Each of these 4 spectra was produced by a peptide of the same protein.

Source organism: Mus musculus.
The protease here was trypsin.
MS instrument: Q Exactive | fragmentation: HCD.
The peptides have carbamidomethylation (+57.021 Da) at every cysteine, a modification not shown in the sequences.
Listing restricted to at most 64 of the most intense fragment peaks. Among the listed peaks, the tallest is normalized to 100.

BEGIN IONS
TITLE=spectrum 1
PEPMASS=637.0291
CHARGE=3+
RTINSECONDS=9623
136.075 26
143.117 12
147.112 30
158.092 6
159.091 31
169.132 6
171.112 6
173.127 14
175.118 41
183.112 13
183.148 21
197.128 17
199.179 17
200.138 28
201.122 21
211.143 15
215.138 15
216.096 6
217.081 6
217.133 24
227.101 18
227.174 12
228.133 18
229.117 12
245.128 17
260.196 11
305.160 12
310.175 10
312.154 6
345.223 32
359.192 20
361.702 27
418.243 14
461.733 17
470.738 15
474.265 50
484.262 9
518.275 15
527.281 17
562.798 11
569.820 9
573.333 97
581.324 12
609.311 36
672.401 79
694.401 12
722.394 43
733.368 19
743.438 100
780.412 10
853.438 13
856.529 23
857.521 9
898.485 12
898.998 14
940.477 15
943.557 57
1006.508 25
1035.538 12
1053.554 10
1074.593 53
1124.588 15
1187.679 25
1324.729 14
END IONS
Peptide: IPFVQHLMSLAVVEAVR (0.99)
Assignments:
175.118: y1
345.223: y3
474.265: y4
573.333: y5
672.401: y6
743.438: y7
856.529: y8
943.557: y9
1074.593: y10
1187.679: y11
1324.729: y12
211.143: b2
722.394: b6
361.702: b6²⁺
418.243: b7²⁺
1053.554: b9
527.281: b9²⁺
158.092: y1-NH3
1035.538: b9-H2O
518.275: b9-H2O²⁺
183.148: a2
694.401: a6
143.117: int AV-CO
171.112: int AV
173.127: int SL-CO
183.112: int SL-H2O
200.138: int VQ-CO
201.122: int SL
217.133: int PF-CO
228.133: int VQ
229.117: int VE
245.128: int PF
609.311: int PFVQH

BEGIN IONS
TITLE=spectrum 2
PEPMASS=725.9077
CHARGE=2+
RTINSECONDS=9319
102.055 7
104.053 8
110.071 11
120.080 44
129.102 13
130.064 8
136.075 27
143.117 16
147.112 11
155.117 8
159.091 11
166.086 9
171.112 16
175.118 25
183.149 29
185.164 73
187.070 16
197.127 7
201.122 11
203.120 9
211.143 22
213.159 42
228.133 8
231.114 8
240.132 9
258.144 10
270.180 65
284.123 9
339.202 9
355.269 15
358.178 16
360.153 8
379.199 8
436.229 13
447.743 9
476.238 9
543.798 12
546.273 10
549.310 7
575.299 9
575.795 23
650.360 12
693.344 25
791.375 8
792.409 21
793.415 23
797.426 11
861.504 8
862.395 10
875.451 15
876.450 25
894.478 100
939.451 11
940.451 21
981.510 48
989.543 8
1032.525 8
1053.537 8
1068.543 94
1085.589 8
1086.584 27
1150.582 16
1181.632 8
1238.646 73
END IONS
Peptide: VLGLSSPFTLGGFR (0.99)
Assignments:
175.118: y1
436.229: y4
549.310: y5
650.360: y6
797.426: y7
894.478: y8
447.743: y8²⁺
981.510: y9
1068.543: y10
1181.632: y11
1238.646: y12
213.159: b2
270.180: b3
185.164: a2
143.117: int LG-CO
171.112: int LG
201.122: int LS
228.133: int LGG
240.132: int GLS-H2O
258.144: int GLS
120.080: imm F
Further peaks fit a co-eluting peptide: EGLPLM(ox)VFANWR (2+, m/z 724.87): b2 187.070, y4 546.273, y5 693.344, y6 792.409, y7 939.451

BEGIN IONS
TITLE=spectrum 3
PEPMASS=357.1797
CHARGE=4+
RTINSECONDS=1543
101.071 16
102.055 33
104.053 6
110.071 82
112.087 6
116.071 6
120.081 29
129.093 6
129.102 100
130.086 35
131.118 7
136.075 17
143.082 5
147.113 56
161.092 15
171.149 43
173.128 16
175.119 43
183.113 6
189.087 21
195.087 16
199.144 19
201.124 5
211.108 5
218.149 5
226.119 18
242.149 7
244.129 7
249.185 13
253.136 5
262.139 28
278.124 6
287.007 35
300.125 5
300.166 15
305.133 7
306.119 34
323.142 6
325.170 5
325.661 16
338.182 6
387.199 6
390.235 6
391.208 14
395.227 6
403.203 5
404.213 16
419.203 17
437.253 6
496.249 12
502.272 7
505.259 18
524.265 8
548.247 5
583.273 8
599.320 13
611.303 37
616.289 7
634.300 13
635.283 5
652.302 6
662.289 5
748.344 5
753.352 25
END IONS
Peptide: LQGHLENEDKDK (0.99)
Assignments:
147.113: y1
262.139: y2
390.235: y3
505.259: y4
253.136: y4²⁺
634.300: y5
748.344: y6
242.149: b2
129.102: y1-H2O
130.086: y1-NH3
244.129: y2-H2O
616.289: y5-H2O
419.203: b4-NH3
323.142: int QGH
101.071: imm Q
102.055: imm E
110.071: imm H

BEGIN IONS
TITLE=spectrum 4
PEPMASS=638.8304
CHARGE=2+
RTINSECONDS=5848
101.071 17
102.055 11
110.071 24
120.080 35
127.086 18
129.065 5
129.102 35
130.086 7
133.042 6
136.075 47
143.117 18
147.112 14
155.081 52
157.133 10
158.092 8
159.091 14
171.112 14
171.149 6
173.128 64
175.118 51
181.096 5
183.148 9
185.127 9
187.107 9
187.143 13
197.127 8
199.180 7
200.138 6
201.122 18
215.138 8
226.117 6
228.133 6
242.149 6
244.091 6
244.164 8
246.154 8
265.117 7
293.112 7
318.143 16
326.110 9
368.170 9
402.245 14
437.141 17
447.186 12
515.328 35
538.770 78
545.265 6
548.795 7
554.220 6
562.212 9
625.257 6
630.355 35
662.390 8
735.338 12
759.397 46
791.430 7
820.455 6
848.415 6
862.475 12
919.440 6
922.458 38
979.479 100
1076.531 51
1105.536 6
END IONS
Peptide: SIPGYEDINLR (0.99)
Assignments:
175.118: y1
402.245: y3
515.328: y4
630.355: y5
759.397: y6
922.458: y7
979.479: y8
1076.531: y9
538.770: y9²⁺
201.122: b2
158.092: y1-NH3
173.128: a2
127.086: int PG-CO
155.081: int PG
200.138: int IN-CO
228.133: int IN
265.117: int YE-CO
293.112: int YE
318.143: int PGY
447.186: int PGYE
562.212: int PGYED
102.055: imm E
136.075: imm Y

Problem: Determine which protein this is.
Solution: Biotin--protein ligase (Hlcs, Q920N2).

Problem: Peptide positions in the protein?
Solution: VLGLSSPFTLGGFR (242-255), LQGHLENEDKDK (299-310), IPFVQHLMSLAVVEAVR (534-550), SIPGYEDINLR (551-561).

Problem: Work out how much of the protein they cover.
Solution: 7% of the sequence (54 out of 722 residues).